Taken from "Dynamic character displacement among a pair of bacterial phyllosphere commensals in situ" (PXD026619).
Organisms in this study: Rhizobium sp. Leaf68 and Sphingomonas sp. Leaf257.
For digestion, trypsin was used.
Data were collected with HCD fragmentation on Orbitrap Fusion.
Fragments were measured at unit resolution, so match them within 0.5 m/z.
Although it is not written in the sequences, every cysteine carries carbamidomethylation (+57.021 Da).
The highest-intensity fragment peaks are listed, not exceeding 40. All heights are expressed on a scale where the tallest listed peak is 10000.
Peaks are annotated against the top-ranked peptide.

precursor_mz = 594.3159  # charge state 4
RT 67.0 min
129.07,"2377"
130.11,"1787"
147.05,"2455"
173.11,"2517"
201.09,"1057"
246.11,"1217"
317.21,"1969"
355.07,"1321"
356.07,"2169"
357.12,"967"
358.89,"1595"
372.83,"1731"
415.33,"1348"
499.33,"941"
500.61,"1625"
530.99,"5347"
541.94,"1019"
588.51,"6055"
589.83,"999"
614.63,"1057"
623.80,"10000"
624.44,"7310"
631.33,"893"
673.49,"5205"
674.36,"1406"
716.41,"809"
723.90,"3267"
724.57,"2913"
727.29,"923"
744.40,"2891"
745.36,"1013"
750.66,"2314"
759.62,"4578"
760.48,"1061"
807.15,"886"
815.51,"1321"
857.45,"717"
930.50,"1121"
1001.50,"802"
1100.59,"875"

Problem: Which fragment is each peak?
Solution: 147.05 = y1 +K, 317.21 = y3 +AV, 716.41 = y7, 358.89 = y7²⁺, 530.99 = y11²⁺, 588.51 = y12²⁺ +D, 623.80 = y13²⁺ +A, 673.49 = y14²⁺ +V, 723.90 = y15²⁺ +T, 759.62 = y16²⁺ +A, 631.33 = b5, 744.40 = b6 +L, 372.83 = b6²⁺, 857.45 = b7 +I, 129.07 = y1-H2O, 807.15 = y17-H2O²⁺, 356.07 = b3-H2O, 727.29 = b6-NH3, 1100.59 = a10, 246.11 = b2 or y2, 1001.50 = a9 or y20²⁺, 589.83 = parent-H2O⁴⁺, 745.36 = b6+i

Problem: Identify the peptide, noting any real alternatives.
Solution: MNKQELIATVADSSGLARGDAVK (prob. 99%)